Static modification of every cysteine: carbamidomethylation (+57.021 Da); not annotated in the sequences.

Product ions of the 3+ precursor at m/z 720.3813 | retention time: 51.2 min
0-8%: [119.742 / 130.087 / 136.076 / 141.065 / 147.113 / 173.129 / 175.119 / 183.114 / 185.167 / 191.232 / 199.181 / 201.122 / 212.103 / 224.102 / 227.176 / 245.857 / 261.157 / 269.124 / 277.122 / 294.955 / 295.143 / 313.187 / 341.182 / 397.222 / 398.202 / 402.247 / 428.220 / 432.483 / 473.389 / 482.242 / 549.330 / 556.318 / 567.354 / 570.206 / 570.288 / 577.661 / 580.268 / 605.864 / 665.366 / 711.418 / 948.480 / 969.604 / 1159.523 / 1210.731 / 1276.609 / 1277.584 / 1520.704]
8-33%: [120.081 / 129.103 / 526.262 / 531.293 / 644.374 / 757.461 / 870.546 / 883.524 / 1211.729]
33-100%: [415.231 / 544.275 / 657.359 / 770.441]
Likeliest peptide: LNEAKQ[Deamidated]DFETVLLLEPGNK (prob. 80%); LN[Deamidated]EAKQDFETVLLLEPGNK (prob. 20%)
Positional isomers that this scan does not fully resolve.
Protein match: RNA polymerase II-associated protein 3 (RPAP3, Q9H6T3)
Residues: 366-384
Precursor neutral mass: 2158.122 Da
Ion assignments under the best match: {"y4": 415.231, "y6": 657.359, "y7": 770.441, "y5": 544.275, "y8": 883.524, "y5-H2O": 526.262, "y1-H2O": 129.103, "Imm-F": 120.081, "int. LL-CO": 199.181, "b11": 1276.609, "int. PGN": 269.124, "int. LL": 227.176, "int. TV-CO": 173.129, "b10-H2O(2+)": 580.268, "y4-NH3": 398.202, "b10-H2O": 1159.523, "y4-H2O": 397.222, "b4": 428.220, "y2": 261.157, "int. TV": 201.122, "y1": 147.113, "int. TV-H2O": 183.114, "y1-NH3": 130.087}

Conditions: This sample is of Homo sapiens origin. The digesting enzyme was trypsin. Fragmentation mode: HCD.